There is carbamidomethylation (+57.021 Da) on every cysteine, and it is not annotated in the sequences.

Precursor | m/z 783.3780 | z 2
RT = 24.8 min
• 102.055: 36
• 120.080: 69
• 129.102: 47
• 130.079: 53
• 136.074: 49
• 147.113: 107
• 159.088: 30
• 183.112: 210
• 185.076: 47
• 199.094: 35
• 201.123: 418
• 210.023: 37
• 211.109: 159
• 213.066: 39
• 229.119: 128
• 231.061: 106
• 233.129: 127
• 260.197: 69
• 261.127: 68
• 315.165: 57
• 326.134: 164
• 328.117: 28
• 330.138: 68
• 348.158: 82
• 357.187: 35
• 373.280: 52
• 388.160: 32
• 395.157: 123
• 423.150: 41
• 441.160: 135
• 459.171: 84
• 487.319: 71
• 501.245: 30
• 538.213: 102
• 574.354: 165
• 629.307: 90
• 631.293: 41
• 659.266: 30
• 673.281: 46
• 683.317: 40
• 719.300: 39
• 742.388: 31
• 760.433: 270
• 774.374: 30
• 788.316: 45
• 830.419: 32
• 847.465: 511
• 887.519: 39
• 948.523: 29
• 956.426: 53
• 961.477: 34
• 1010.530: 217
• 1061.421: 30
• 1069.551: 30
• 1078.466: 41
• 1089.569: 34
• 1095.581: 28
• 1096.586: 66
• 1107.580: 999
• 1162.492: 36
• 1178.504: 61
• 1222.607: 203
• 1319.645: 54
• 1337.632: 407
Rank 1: EVDDPYSWSNLLK, probability 0.99
Modifications: none
Calculated monoisotopic mass: 1564.7409 Da
Cleavages seen: 11 of 12
Observed mass: 1564.741 Da
Residues whose order the peaks leave open: E1-V2
Peak assignments:
a1: 102.055
y1-H2O: 129.102
immonium Y: 136.074
y1: 147.113
a2: 201.123
b2-H2O: 211.109
b2: 229.119
int(DD): 231.061
y2: 260.197
int(SNL): 315.165
b3-H2O: 326.134
y3: 373.280
int(WSN): 388.160
b4-H2O: 441.160
b4: 459.171
y4: 487.319
int(WSNL): 501.245
b5-H2O: 538.213
y5: 574.354
y6: 760.433
parent-H2O++: 774.374
y7: 847.465
y8: 1010.530
b9-H2O: 1061.421
y9-H2O: 1089.569
y9: 1107.580
y10: 1222.607
y11: 1337.632

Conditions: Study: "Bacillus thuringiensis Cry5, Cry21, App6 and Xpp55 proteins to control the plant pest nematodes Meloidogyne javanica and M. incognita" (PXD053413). The biological source of the sample is Bacillus thuringiensis. The proteins underwent trypsin digestion. Note that the instrument was TripleTOF 6600.